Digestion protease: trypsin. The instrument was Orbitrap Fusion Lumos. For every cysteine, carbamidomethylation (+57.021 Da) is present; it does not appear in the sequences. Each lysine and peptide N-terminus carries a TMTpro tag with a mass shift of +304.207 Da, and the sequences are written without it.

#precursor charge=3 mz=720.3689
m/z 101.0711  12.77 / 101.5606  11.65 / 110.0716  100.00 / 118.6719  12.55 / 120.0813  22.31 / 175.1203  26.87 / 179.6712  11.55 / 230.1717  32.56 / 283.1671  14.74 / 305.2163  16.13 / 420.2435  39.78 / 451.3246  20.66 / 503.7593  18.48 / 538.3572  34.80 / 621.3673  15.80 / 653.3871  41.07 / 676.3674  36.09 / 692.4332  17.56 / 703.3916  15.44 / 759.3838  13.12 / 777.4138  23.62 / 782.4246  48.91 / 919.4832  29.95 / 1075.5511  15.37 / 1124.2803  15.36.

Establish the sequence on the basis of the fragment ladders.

The precursor is at m/z 720.3689, its charge is 3+, and its neutral mass is 2158.085 Da.

y series, read from the C-terminus, beginning at water plus a proton (19.018):
y1 451.3246: +432.3068 = K(+304.21)
y2 538.3572: +87.0326 = S
y3 653.3871: +115.0299 = D
y4 782.4246: +129.0375 = E
y5 919.4832: +137.0586 = H
The last y ion falls 1239.61 short of MH+, which corresponds to a gap (residues unknown)

The b series is read from the N-terminus and starts from a proton (1.007):
b1 420.2435: +419.2362 = D with the terminal +304.21
b3 676.3674: +256.1239 = a mass that would fit Q + Q
b4 777.4138: +101.0464 = T

Given the precursor mass, the b ion at 777.4138 and the y ion at 919.4832 break bonds that are 463.20 apart: a gap (residues unknown)

Reading, N- to C-terminus: D[gap 256.1239]T[gap 463.20]HEDSK (unresolved stretches are given as masses).

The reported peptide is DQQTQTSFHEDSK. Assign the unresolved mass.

Gap 256.1239 -> QQ (256.117)
Gap 463.20 -> QTSF (463.207)
Total: 2158.079 Da calculated, 2158.085 Da from the precursor.

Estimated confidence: 99%
Peak assignments: {"immonium Q": 101.0711, "immonium H": 110.0716, "immonium F": 120.0813, "tag ion": 305.2163, "b1": 420.2435, "y1": 451.3246, "y2": 538.3572, "y3": 653.3871, "b3": 676.3674, "b4": 777.4138, "y4": 782.4246, "y5": 919.4832, "b7-H2O": 1075.5511}